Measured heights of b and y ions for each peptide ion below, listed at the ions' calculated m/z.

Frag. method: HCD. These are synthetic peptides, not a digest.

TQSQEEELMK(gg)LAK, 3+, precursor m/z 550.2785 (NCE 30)
147.113 [34%] y1
218.150 [37%] y2
230.114 [55%] b2
287.190 [2%] y4++
317.146 [8%] b3
331.234 [34%] y3
352.710 [14%] y5++
409.252 [14%] y6++
445.204 [8%] b4
473.773 [3%] y7++
538.294 [2%] y8++
573.372 [72%] y4
574.247 [21%] b5
602.816 [3%] y9++
666.845 [4%] y10++
703.289 [14%] b6
704.412 [100%] y5
710.361 [34%] y11++
817.496 [54%] y6
832.332 [23%] b7
945.416 [7%] b8
946.539 [29%] y7
1075.582 [16%] y8
1204.624 [20%] y9

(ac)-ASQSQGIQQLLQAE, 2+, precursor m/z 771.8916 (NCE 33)
148.060 [60%] y1
201.087 [25%] b2
219.098 [68%] y2
329.146 [87%] b3
347.156 [24%] y3
416.178 [32%] b4
460.240 [7%] y4
544.236 [12%] b5
601.258 [100%] b6
701.383 [3%] y6
714.342 [29%] b7
842.400 [3%] b8
970.459 [28%] b9
1083.543 [25%] b10

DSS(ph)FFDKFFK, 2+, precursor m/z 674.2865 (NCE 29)
147.113 [50%] y1
203.066 [12%] b2
294.181 [27%] y2
370.065 [14%] b3
416.224 [7%] y6++
441.250 [29%] y3
489.758 [29%] y7++
569.345 [35%] y4
573.257 [11%] y8++
684.372 [36%] y5
831.440 [59%] y6
978.508 [100%] y7

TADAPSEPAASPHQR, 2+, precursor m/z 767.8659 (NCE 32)
173.092 [10%] b2
175.119 [2%] y1
288.119 [38%] b3
303.178 [3%] y2
359.156 [12%] b4
432.228 [9%] y8++
537.289 [16%] y4
540.265 [2%] y10++
588.791 [33%] y11++
624.321 [24%] y5
672.284 [5%] b7
681.823 [2%] y13++
695.358 [7%] y6
766.395 [5%] y7
863.448 [100%] y8
992.491 [7%] y9
1079.523 [13%] y10
1176.576 [58%] y11
1247.613 [3%] y12
1362.640 [5%] y13

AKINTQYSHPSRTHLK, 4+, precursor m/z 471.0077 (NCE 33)
147.113 [30%] y1
200.139 [66%] b2
260.197 [17%] y2
264.661 [8%] b5++
280.168 [2%] y7+++
313.223 [19%] b3
325.854 [5%] y8+++
328.690 [3%] b6++
354.865 [2%] y9+++
397.256 [3%] y3
409.219 [3%] y10+++
419.748 [78%] y7++
427.266 [9%] b4
485.588 [3%] y12+++
488.278 [41%] y8++
498.303 [3%] y4
522.267 [3%] b9++
528.314 [9%] b5
531.794 [46%] y9++
541.278 [3%] b14+++
561.297 [4%] y14+++
570.793 [7%] b10++
578.973 [2%] b15+++
603.995 [4%] y15+++
613.325 [99%] y10++
656.373 [9%] b6
677.355 [27%] y11++
727.879 [43%] y12++
741.437 [7%] y6
784.900 [49%] y13++
811.413 [3%] b14++
819.436 [3%] b7
838.489 [100%] y7
841.442 [4%] y14++
975.548 [5%] y8
1062.580 [5%] y9
1225.644 [4%] y10

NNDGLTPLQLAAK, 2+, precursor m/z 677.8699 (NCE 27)
147.113 [4%] y1
218.150 [7%] y2
229.093 [30%] b2
289.187 [8%] y3
344.120 [16%] b3
370.737 [2%] y7++
401.142 [17%] b4
402.271 [8%] y4
421.261 [1%] y8++
514.226 [11%] b5
530.330 [5%] y5
615.273 [8%] b6
643.414 [2%] y6
740.466 [100%] y7
841.514 [81%] y8
954.598 [11%] y9
1011.620 [35%] y10
1126.647 [30%] y11

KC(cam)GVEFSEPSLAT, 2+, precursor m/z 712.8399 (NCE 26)
120.066 [18%] y1
191.103 [29%] y2
289.133 [5%] b2
304.187 [3%] y3
445.223 [12%] b4
488.271 [43%] y5
517.734 [6%] b9++
561.250 [11%] b10++
574.265 [18%] b5
617.314 [5%] y6
617.792 [23%] b11++
653.311 [33%] b12++
704.346 [50%] y7
721.334 [15%] b6
808.366 [14%] b7
937.408 [100%] b8
1034.461 [5%] b9
1121.493 [45%] b10
1234.577 [39%] b11
1305.614 [7%] b12

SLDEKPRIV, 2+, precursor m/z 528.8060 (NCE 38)
118.086 [3%] y1
201.123 [28%] b2
306.713 [4%] y5++
316.150 [15%] b3
371.235 [3%] y6++
387.271 [4%] y3
413.725 [3%] b7++
428.748 [12%] y7++
445.193 [1%] b4
470.267 [1%] b8++
484.324 [100%] y4
612.419 [37%] y5
741.462 [48%] y6
856.489 [96%] y7

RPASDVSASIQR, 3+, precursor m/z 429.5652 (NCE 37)
175.119 [20%] y1
208.634 [2%] y3++
254.161 [4%] b2
303.178 [10%] y2
325.198 [3%] b3
357.182 [2%] b7++
412.230 [4%] b4
416.262 [9%] y3
503.294 [29%] y4
527.257 [100%] b5
574.331 [14%] y5
626.326 [10%] b6
661.363 [18%] y6
713.358 [5%] b7
784.395 [1%] b8

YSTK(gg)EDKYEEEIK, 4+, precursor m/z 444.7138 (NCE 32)
147.113 [100%] y1
251.103 [30%] b2
260.197 [93%] y2
389.239 [19%] y3
405.698 [8%] y6++
469.745 [12%] y7++
518.282 [39%] y4
527.259 [16%] y8++
538.262 [11%] y12+++
591.780 [26%] y9++
647.325 [63%] y5
712.849 [34%] y10++
810.388 [71%] y6
1053.510 [17%] y8

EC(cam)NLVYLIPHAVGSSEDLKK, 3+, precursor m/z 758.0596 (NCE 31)
147.113 [13%] y1
275.208 [8%] y2
290.081 [23%] b2
360.200 [16%] y6++
388.292 [10%] y3
404.123 [18%] b3
503.319 [3%] y4
517.208 [9%] b4
585.809 [19%] y11++
634.336 [100%] y12++
690.878 [17%] y13++
719.393 [4%] y6
747.420 [8%] y14++
806.425 [4%] y7
828.951 [43%] y15++
863.447 [19%] y8
878.486 [27%] y16++
935.028 [3%] y17++
962.515 [18%] y9
992.049 [7%] y18++
1033.552 [25%] y10
1170.611 [8%] y11
1267.664 [73%] y12
1380.748 [5%] y13
1493.832 [4%] y14

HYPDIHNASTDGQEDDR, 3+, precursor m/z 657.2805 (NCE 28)
175.119 [10%] y1
290.146 [25%] y2
301.130 [95%] b2
382.180 [20%] b6++
439.201 [30%] b7++
474.720 [25%] b8++
513.209 [20%] b4
518.236 [15%] b9++
626.293 [20%] b5
672.774 [10%] y12++
719.295 [25%] y6
729.316 [30%] y13++
834.322 [5%] y7
835.356 [100%] y15++
916.888 [20%] y16++
935.370 [5%] y8
1022.402 [25%] y9
1093.439 [10%] y10
1207.482 [20%] y11